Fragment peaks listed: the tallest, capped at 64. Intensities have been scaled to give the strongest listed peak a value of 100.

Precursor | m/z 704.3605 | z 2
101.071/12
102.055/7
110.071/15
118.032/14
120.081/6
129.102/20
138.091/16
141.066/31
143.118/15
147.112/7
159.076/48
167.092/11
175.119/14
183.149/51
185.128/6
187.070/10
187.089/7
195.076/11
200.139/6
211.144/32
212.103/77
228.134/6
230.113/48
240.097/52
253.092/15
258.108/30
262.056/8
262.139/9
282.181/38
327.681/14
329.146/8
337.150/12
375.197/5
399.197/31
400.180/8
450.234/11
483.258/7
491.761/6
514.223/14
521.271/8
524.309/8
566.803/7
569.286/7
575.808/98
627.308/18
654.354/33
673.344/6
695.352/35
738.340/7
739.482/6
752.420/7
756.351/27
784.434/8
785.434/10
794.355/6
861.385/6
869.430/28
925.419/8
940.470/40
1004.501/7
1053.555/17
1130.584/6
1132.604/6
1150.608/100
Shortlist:
- E[+57.0215]APLAIELDHDK - 0.75
- [+57.0215]-EAPLAIELDHDK - 0.10
- something unlisted - 0.15
Fragment ions (first sequence): [(102.055, "imm(E)"), (110.071, "imm(H)"), (129.102, "y1-H2O"), (147.112, "y1"), (159.076, "a1"), (183.149, "internal-PL-CO"), (185.128, "internal-LA"), (211.144, "internal-PL"), (230.113, "a2"), (240.097, "b2-H2O"), (253.092, "internal-DH"), (258.108, "b2"), (262.139, "y2"), (282.181, "internal-APL"), (337.150, "b3-H2O"), (399.197, "y3"), (450.234, "b4-H2O"), (514.223, "y4"), (521.271, "b5-H2O"), (524.309, "internal-PLAIE"), (566.803, "y10-H2O^2"), (575.808, "y10^2"), (627.308, "y5"), (695.352, "p-H2O^2"), (738.340, "y6-H2O"), (756.351, "y6"), (869.430, "y7"), (940.470, "y8"), (1053.555, "y9"), (1132.604, "y10-H2O"), (1150.608, "y10")]

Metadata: Experimental condition: method: data-dependent acquisition. Peptides were produced with trypsin as the protease. Fragmented by HCD.